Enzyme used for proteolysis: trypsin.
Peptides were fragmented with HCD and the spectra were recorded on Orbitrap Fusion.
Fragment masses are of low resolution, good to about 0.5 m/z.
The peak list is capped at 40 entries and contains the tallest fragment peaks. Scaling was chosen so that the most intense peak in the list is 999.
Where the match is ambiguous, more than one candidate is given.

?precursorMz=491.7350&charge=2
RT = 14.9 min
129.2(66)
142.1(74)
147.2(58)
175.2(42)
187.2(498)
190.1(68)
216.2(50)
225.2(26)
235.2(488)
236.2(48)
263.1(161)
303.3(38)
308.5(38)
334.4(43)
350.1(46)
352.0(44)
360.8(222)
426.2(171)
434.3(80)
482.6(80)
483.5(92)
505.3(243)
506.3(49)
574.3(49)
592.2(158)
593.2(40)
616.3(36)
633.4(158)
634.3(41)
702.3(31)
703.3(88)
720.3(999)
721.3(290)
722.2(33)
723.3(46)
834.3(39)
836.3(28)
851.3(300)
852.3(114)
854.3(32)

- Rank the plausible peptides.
  - MMSQAMRK (prob. 99%)

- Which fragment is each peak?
  129.2 y1-H2O
147.2 y1
235.2 a2
263.1 b2
303.3 y2
350.1 b3
360.8 y6++
426.2 y7++
434.3 y3
483.5 parent-NH3++
505.3 y4
506.3 y4 isotope
616.3 y5-NH3
633.4 y5
634.3 y5 isotope
702.3 y6-H2O
703.3 y6-NH3
720.3 y6
721.3 y6 isotope
834.3 y7-NH3
836.3 b7
851.3 y7
852.3 y7 isotope

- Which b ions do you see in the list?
  b2, b3 and b7.